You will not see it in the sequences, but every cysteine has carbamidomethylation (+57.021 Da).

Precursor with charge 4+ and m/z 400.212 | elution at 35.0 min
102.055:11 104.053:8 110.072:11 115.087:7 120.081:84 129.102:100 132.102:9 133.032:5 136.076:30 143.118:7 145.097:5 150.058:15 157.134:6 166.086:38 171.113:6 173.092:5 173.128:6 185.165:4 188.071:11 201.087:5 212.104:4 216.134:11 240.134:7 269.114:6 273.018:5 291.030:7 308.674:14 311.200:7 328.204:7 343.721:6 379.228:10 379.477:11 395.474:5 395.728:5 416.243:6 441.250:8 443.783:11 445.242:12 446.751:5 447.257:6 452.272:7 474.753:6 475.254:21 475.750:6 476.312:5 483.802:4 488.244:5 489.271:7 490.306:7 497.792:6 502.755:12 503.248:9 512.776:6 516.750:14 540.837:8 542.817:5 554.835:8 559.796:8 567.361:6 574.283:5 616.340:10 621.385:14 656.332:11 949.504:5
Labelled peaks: 102.055 is imm(E), 120.081 is imm(F), 136.076 is imm(Y), 166.086 is y1, 441.250 is b5-H2O, 512.776 is y8(2+), 574.283 is b6, 656.332 is y11(2+)
Call: ASKATDYEKKPNVF - 60%
Measured neutral mass: 1596.819 Da

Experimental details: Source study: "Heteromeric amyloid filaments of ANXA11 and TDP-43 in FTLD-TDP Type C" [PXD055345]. In terms of species, the sample is from Homo sapiens. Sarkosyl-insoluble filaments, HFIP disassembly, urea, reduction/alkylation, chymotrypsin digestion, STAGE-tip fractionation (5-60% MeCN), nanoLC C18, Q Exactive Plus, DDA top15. enzyme=chymotrypsin. MS2 spectra: HCD, acquired on Q Exactive Plus.